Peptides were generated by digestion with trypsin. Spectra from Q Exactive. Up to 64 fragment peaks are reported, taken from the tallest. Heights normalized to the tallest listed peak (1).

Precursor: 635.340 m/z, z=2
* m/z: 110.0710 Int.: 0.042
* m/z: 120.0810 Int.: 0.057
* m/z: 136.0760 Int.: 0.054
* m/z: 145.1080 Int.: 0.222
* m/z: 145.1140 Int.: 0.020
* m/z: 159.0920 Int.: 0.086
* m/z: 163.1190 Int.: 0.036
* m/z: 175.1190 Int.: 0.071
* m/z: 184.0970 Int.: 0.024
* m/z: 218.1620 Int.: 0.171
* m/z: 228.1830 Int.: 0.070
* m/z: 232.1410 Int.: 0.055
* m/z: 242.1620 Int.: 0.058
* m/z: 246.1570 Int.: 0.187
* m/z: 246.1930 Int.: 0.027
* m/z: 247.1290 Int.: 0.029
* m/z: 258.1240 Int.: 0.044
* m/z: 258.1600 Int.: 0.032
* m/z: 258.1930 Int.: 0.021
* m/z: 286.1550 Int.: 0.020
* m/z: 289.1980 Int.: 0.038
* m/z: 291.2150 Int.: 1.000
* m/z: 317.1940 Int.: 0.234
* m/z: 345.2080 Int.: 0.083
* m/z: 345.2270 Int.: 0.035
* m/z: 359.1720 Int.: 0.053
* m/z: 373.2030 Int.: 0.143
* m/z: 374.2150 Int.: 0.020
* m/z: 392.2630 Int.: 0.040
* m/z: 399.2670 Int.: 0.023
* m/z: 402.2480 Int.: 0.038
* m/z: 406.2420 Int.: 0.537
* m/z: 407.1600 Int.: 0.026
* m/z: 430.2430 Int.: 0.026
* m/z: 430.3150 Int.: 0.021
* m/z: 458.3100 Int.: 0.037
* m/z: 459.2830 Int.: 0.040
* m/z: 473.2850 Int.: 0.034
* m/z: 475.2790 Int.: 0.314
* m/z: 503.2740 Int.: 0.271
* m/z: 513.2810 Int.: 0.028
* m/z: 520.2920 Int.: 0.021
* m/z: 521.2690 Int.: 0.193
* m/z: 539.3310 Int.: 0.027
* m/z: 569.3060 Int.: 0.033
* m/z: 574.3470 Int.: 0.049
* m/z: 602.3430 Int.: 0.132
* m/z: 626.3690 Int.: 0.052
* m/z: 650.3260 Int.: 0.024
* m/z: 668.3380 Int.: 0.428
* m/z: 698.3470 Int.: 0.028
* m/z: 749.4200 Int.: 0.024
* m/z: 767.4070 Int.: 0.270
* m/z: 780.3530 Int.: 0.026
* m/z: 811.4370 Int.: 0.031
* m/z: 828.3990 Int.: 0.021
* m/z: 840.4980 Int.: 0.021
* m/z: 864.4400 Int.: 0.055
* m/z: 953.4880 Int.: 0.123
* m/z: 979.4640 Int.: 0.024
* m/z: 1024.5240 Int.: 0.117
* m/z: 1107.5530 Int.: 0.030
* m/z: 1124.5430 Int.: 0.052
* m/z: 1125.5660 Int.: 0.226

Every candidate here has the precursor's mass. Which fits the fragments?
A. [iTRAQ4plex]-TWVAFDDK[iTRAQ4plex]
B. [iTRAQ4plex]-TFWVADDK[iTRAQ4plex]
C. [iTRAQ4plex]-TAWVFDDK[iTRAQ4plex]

The answer is [iTRAQ4plex]-TAWVFDDK[iTRAQ4plex], option C.

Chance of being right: 0.99
Matched peaks:
120.0810: imm F
145.1080: cleaved tag
159.0920: imm W
218.1620: a1
246.1570: b1
258.1240: AW internal
258.1600: WV-CO internal
286.1550: WV internal
289.1980: a2
291.2150: y1
317.1940: b2
406.2420: y2
475.2790: a3
503.2740: b3
521.2690: y3
574.3470: a4
602.3430: b4
650.3260: y4-H2O
668.3380: y4
767.4070: y5
864.4400: b6
953.4880: y6
979.4640: b7
1024.5240: y7